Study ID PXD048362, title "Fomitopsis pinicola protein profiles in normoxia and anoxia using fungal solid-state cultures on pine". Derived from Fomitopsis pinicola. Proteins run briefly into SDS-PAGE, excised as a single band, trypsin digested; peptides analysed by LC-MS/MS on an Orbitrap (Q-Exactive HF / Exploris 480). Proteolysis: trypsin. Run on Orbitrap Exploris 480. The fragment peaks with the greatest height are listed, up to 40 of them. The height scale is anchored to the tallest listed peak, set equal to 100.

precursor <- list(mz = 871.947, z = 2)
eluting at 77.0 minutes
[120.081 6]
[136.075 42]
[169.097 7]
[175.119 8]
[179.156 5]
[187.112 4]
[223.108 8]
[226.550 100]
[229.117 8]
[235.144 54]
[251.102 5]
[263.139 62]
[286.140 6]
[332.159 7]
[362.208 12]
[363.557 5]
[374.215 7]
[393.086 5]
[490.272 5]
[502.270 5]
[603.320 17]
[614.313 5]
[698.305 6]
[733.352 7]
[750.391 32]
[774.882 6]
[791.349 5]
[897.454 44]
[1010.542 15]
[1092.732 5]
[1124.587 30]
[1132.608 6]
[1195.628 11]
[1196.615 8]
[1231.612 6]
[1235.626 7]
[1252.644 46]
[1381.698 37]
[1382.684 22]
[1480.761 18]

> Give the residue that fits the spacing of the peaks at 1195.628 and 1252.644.
Taking the difference yields 57.016, in agreement with glycine (G), residue mass 57.021.

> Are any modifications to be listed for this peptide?
Modifications to report: none.

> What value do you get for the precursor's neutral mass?
The neutral mass is 1741.879 Da, from (m/z − 1.00728) × 2.

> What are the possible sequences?
YVVEGANLFFTQQAR
Reliability: 99%

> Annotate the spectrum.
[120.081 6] [immonium F]
[136.075 42] [immonium Y]
[169.097 7] [?]
[175.119 8] [y1]
[179.156 5] [?]
[187.112 4] [?]
[223.108 8] [?]
[226.550 100] [?]
[229.117 8] [int(VE)]
[235.144 54] [a2]
[251.102 5] [?]
[263.139 62] [b2]
[286.140 6] [int(VEG)]
[332.159 7] [?]
[362.208 12] [b3]
[363.557 5] [?]
[374.215 7] [y3]
[393.086 5] [?]
[490.272 5] [?]
[502.270 5] [y4]
[603.320 17] [y5]
[614.313 5] [?]
[698.305 6] [?]
[733.352 7] [b7]
[750.391 32] [y6]
[774.882 6] [?]
[791.349 5] [?]
[897.454 44] [y7]
[1010.542 15] [y8]
[1092.732 5] [?]
[1124.587 30] [y9]
[1132.608 6] [?]
[1195.628 11] [y10]
[1196.615 8] [?]
[1231.612 6] [?]
[1235.626 7] [y11-17]
[1252.644 46] [y11]
[1381.698 37] [y12]
[1382.684 22] [?]
[1480.761 18] [y13]

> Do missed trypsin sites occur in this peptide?
None present.

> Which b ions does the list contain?
b2, b3 and b7.

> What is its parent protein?
NAD-specific glutamate dehydrogenase (DAEQUDRAFT_669360, A0A165QKH6, Daedalea quercina), residues 832 to 846 (shared; other genes: 1).

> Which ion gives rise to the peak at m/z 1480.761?
The peak at m/z 1480.761 belongs to y13, i.e. the last 13 residues (VEGANLFFTQQAR), charge 1+.